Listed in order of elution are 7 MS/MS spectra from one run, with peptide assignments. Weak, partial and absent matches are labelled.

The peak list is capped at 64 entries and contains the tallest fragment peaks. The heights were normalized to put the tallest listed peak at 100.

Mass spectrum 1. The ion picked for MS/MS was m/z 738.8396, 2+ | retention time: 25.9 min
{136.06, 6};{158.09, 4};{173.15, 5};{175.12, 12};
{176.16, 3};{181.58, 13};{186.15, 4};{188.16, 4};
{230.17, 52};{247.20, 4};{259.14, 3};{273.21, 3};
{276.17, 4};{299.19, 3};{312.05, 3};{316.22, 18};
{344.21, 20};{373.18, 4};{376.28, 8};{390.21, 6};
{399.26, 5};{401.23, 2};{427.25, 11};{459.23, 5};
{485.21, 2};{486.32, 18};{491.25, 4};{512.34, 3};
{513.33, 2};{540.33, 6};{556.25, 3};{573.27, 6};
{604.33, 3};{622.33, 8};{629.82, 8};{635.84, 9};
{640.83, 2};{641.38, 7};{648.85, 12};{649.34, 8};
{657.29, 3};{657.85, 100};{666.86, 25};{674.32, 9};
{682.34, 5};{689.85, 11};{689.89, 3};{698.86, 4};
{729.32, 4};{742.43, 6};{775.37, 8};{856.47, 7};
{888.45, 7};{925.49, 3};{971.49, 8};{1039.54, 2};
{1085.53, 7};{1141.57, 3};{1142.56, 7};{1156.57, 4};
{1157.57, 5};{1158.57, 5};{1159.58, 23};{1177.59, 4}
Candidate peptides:
1. [TMT6plex]-NM[Oxidation]ITTNS[Phospho]NTR - near certain
Modifications: a TMT 6/10/11-plex tag on the N-terminus, oxidation on M2 and phosphorylation on S7
Chemical formula: C52[13C]4H99N17[15N]O24PS
Error: +0.3 ppm
Source protein: K Homology domain-containing protein (PF3D7_1359600, A0A5K1K8U0)
Explained peaks: 158.09 y1-NH3 | 175.12 y1 | 230.17 tag ion | 259.14 y2-NH3 | 276.17 y2 | 316.22 a1 | 344.21 b1 | 373.18 y3-NH3 | 390.21 y3 | 427.25 b2-CH4SO | 459.23 y4-H3PO4 | 485.21 y8-NH3²⁺ | 491.25 b2 | 540.33 b3-CH4SO | 573.27 y5-H3PO4 | 604.33 b3 | 641.38 b4-CH4SO | 674.32 y6-H3PO4 | 689.85 parent-H3PO4²⁺ | 742.43 b5-CH4SO | 775.37 y7-H3PO4 | 856.47 b6-CH4SO | 888.45 y8-H3PO4

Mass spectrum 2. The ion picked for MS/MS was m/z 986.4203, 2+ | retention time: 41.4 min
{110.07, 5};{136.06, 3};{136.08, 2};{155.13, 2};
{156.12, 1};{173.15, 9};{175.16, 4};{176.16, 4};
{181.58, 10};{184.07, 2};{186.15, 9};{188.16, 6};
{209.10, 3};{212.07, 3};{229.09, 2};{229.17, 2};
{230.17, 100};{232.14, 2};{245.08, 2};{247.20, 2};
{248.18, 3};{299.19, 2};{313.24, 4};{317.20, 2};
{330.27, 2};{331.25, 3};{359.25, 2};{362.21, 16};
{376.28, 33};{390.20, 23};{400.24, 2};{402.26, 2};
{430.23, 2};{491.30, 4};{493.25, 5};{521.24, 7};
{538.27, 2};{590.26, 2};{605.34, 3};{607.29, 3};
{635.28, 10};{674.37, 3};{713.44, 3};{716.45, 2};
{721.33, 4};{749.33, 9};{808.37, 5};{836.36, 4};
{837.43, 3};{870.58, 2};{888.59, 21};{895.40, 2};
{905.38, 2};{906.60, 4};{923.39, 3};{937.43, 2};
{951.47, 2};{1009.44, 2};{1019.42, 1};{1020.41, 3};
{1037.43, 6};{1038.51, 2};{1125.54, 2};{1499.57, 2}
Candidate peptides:
1. [TMT6plex]-C[Carbamidomethyl]MNNSSNYS[Phospho]NDK[TMT6plex] - near certain
Modifications: a TMT 6/10/11-plex tag on the N-terminus, carbamidomethylation on C1, phosphorylation on S9 and a TMT 6/10/11-plex tag on K12
Chemical formula: C70[13C]8H125N20[15N]2O31PS2
Error: -0.4 ppm
Source protein: non-specific serine/threonine protein kinase (PF3D7_1247500, Q8I4V7)
Explained peaks: 136.08 immonium Y | 230.17 tag ion | 359.25 y1-NH3 | 362.21 a1 | 376.28 y1 | 390.20 b1 | 491.30 y2 | 493.25 a2 | 521.24 b2 | 605.34 y3 | 607.29 a3 | 635.28 b3 | 674.37 y4-H3PO4 | 721.33 a4 | 749.33 b4 | 808.37 a5 | 836.36 b5 | 837.43 y5-H3PO4 | 895.40 a6 | 905.38 b6-H2O | 923.39 b6 | 937.43 parent-H3PO4²⁺ | 951.47 y6-H3PO4 | 1009.44 a7 | 1019.42 b7-H2O | 1020.41 b7-NH3 | 1037.43 b7 | 1038.51 y7-H3PO4 | 1125.54 y8-H3PO4

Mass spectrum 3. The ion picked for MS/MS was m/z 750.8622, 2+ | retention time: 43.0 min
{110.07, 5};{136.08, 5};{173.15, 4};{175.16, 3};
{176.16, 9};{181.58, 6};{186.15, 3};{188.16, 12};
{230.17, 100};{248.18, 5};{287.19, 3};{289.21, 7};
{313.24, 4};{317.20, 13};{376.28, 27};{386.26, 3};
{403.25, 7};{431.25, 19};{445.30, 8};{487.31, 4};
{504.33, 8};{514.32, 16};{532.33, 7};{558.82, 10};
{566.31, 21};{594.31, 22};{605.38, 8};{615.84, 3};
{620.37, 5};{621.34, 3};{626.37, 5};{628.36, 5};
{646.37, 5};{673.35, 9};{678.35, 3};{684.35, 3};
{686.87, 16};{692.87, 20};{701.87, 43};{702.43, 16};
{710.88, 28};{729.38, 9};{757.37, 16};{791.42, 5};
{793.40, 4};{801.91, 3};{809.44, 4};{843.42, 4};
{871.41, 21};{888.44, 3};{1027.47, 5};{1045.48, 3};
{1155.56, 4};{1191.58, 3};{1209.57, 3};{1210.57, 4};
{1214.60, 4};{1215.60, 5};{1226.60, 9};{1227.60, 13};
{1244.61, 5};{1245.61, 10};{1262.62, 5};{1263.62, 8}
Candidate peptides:
1. [TMT6plex]-SNYYNSS[Phospho]K[TMT6plex] - very likely
2. [TMT6plex]-SNYYNS[Phospho]SK[TMT6plex] - long shot
Modifications: a TMT 6/10/11-plex tag on the N-terminus, phosphorylation on S7 and a TMT 6/10/11-plex tag on K8
Chemical formula: C57[13C]8H100N13[15N]2O23P
Error: +2.3 ppm
Source protein: Phosphatidylinositol 4-phosphate 5-kinase (PIP5K, Q8I239)
Explained peaks, assuming the first: 136.08 immonium Y | 230.17 tag ion | 289.21 a1 | 317.20 b1 | 376.28 y1 | 403.25 a2 | 431.25 b2 | 445.30 y2-H3PO4 | 532.33 y3-H3PO4 | 566.31 a3 | 594.31 b3 | 646.37 y4-H3PO4 | 701.87 parent-H3PO4²⁺ | 729.38 a4 | 757.37 b4 | 809.44 y5-H3PO4 | 843.42 a5 | 871.41 b5 | 1027.47 b7-H3PO4

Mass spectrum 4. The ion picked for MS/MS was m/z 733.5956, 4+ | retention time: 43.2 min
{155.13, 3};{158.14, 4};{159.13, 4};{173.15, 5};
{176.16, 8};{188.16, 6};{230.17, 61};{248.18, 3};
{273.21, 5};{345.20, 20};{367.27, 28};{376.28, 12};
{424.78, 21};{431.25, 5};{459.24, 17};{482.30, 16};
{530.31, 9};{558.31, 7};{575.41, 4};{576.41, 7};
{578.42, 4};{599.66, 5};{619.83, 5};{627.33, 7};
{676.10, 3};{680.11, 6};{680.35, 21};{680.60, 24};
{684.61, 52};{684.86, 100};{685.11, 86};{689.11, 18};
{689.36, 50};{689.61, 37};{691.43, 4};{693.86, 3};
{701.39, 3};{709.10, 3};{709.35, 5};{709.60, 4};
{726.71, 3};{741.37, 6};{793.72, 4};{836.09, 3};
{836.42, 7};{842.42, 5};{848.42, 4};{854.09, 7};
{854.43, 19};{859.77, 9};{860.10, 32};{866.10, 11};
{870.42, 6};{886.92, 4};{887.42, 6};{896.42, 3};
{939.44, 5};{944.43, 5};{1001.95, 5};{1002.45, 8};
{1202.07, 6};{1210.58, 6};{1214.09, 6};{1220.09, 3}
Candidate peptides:
1. [TMT6plex]-DNVS[Phospho]NES[Phospho]NSK[TMT6plex]C[Carbamidomethyl]DDDK[TMT6plex]K[TMT6plex] - toss-up
2. [TMT6plex]-DNVS[Phospho]NESNS[Phospho]K[TMT6plex]C[Carbamidomethyl]DDDK[TMT6plex]K[TMT6plex] - toss-up
Source protein: Protein PFC0760c (PFC0760c, O77384)
Explained peaks, assuming the first: 230.17 tag ion | 345.20 b1 | 367.27 y2²⁺ | 376.28 y1 | 424.78 y3²⁺ | 431.25 a2 | 459.24 b2 | 482.30 y4²⁺ | 530.31 a3 | 558.31 b3 | 599.66 y9³⁺ | 619.83 y6²⁺ | 627.33 b4-H3PO4 | 709.10 parent-H3PO4⁴⁺ | 709.35 parent-H3PO4⁴⁺+i | 709.60 parent-H3PO4⁴⁺+2i | 741.37 b5-H3PO4 | 870.42 b6-H3PO4

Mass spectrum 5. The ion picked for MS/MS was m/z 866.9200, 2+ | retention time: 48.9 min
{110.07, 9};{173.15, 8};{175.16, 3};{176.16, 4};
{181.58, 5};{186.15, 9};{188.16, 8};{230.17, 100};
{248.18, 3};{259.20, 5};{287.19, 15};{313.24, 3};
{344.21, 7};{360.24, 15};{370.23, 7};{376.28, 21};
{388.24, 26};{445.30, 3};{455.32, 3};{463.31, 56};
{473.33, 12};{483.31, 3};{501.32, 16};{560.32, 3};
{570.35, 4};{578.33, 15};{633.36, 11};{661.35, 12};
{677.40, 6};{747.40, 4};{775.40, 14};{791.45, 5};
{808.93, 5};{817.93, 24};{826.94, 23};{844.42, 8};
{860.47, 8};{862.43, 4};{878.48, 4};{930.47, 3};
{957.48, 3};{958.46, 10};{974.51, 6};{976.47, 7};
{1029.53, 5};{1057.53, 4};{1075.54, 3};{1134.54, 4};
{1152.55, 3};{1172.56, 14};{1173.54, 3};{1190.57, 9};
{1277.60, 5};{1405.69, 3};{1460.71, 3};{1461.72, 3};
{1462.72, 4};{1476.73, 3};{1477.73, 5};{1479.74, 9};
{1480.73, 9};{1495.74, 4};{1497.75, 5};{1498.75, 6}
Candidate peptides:
1. [TMT6plex]-GTLC[Carbamidomethyl]NS[Phospho]NVDSK[TMT6plex] - near certain
Modifications: a TMT 6/10/11-plex tag on the N-terminus, carbamidomethylation on C4, phosphorylation on S6 and a TMT 6/10/11-plex tag on K11
Chemical formula: C62[13C]8H120N17[15N]2O27PS
Error: -0.8 ppm
Source protein: nicotinate phosphoribosyltransferase (PF3D7_0629100, C6KTC6)
Explained peaks: 230.17 tag ion | 259.20 a1 | 287.19 b1 | 360.24 a2 | 370.23 b2-H2O | 376.28 y1 | 388.24 b2 | 445.30 y2-H2O | 463.31 y2 | 473.33 a3 | 483.31 b3-H2O | 501.32 b3 | 560.32 y3-H2O | 578.33 y3 | 633.36 a4 | 661.35 b4 | 677.40 y4 | 747.40 a5 | 775.40 b5 | 791.45 y5 | 817.93 parent-H3PO4²⁺ | 844.42 b6-H3PO4 | 860.47 y6-H3PO4 | 974.51 y7-H3PO4 | 1057.53 b8-H3PO4 | 1134.54 y8-H3PO4 | 1172.56 b9-H3PO4

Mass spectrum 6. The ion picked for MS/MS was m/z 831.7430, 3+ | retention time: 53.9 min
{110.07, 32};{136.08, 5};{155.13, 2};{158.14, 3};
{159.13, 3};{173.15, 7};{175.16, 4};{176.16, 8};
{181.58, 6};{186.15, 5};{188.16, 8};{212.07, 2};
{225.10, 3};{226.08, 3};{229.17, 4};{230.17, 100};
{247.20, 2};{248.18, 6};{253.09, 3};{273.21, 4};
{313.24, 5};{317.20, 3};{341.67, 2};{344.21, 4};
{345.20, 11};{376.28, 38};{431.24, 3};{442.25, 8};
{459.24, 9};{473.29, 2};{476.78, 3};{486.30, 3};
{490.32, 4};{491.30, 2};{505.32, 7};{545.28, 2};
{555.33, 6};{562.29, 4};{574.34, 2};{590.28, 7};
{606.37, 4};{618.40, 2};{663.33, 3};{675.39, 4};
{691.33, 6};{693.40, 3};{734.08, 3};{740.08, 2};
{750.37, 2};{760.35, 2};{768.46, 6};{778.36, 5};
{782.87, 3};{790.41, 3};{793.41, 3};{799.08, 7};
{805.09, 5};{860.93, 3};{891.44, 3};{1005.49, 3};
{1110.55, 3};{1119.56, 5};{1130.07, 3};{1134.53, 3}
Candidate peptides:
1. [TMT6plex]-DNMTSINENK[TMT6plex]DS[Phospho]TEK[TMT6plex] - near certain
Modifications: a TMT 6/10/11-plex tag on the N-terminus, a TMT 6/10/11-plex tag on K10, phosphorylation on S12 and a TMT 6/10/11-plex tag on K15
Chemical formula: C91[13C]12H173N23[15N]3O40PS
Error: -0.1 ppm
Source protein: Elongation factor Tu, putative (PF3D7_1348300, Q8IDL6)
Explained peaks: 230.17 tag ion | 317.20 a1 | 345.20 b1 | 376.28 y1 | 431.24 a2 | 459.24 b2 | 505.32 y2 | 562.29 a3 | 574.34 y6-H3PO4²⁺ | 590.28 b3 | 606.37 y3 | 663.33 a4 | 675.39 y4-H3PO4 | 691.33 b4 | 750.37 a5 | 760.35 b5-H2O | 778.36 b5 | 790.41 y5-H3PO4 | 799.08 parent-H3PO4³⁺ | 860.93 b11²⁺ | 891.44 b6 | 1005.49 b7 | 1134.53 b8

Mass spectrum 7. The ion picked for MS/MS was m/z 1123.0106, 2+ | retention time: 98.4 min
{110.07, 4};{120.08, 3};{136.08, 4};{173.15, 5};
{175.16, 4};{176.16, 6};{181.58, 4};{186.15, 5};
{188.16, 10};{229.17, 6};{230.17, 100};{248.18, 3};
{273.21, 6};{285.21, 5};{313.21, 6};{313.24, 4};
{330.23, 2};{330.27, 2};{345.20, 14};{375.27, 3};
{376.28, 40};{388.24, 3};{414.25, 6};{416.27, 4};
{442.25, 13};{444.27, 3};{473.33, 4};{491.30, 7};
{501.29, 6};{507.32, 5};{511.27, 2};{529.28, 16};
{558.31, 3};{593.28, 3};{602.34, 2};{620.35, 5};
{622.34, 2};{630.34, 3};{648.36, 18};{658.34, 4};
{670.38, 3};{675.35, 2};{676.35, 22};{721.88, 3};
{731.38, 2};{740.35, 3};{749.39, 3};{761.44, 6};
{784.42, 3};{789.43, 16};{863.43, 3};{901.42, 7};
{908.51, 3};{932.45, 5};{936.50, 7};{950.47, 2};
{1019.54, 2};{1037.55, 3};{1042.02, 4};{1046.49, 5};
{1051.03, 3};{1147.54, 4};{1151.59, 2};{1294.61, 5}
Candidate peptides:
1. [TMT6plex]-M[Oxidation]ESFIFTNS[Phospho]NEEDK[TMT6plex] - very likely
2. [TMT6plex]-M[Oxidation]ESFIFT[Phospho]NSNEEDK[TMT6plex] - long shot
Modifications: a TMT 6/10/11-plex tag on the N-terminus, oxidation on M1, phosphorylation on S9 and a TMT 6/10/11-plex tag on K14
Chemical formula: C88[13C]8H148N19[15N]2O36PS
Error: +0.1 ppm
Source protein: Uncharacterized protein PFD1115c (PFD1115c, Q8IFN0)
Explained peaks, assuming the first: 120.08 immonium F | 230.17 tag ion | 376.28 y1 | 442.25 b2-CH4SO | 491.30 y2 | 529.28 b3-CH4SO | 593.28 b3 | 602.34 y3-H2O | 620.35 y3 | 676.35 b4-CH4SO | 731.38 y4-H2O | 740.35 b4 | 749.39 y4 | 789.43 b5-CH4SO | 863.43 y5 | 932.45 y6-H3PO4 | 936.50 b6-CH4SO | 1037.55 b7-CH4SO | 1046.49 y7-H3PO4 | 1147.54 y8-H3PO4 | 1151.59 b8-CH4SO | 1294.61 y9-H3PO4

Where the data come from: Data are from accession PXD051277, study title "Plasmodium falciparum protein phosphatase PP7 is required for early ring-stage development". Sample origin: Plasmodium falciparum 3D7. Proteins were cut into peptides with trypsin. These are HCD spectra acquired on Orbitrap Eclipse.